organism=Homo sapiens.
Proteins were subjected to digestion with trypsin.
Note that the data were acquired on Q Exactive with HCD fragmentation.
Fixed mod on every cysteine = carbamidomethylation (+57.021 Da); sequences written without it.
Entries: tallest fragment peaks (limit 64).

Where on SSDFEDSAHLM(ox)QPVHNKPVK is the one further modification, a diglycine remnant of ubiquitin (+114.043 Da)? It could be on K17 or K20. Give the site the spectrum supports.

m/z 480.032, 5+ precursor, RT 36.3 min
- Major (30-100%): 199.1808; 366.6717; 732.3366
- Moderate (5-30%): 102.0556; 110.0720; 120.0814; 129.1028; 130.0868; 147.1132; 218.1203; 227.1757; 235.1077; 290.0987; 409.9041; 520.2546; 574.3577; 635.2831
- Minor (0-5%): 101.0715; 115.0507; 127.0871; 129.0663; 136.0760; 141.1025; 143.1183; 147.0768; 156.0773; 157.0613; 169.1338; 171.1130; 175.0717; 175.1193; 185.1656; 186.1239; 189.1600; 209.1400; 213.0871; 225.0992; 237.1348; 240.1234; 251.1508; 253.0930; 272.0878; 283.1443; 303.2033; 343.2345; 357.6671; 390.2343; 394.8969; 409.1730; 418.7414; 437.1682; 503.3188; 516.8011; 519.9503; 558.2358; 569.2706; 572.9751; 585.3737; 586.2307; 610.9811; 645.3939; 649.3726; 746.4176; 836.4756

The modification must be on K17, not on K20, to fit y1 at 147.1132 and y3 at 343.2345. K17 bears the modification, and the peptide is SSDFEDSAHLM(ox)QPVHNK(gg)PVK.

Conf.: 99%
Explained peaks: imm H = 110.0720 | imm F = 120.0814 | y1-H2O = 129.1028 | y1 = 147.1132 | imm E = 102.0556 | b3 = 290.0987 | y1-NH3 = 130.0868 | b2 = 175.0717 | b3-H2O = 272.0878 | a2 = 147.0768 | b2-H2O = 157.0613 | y6++ = 418.7414 | y3 = 343.2345 | imm Q = 101.0715 | a4 = 409.1730 | y15+++ = 610.9811 | y12+++ = 519.9503 | y6 = 836.4756 | y8++ = 516.8011 | y4 = 585.3737 | b4 = 437.1682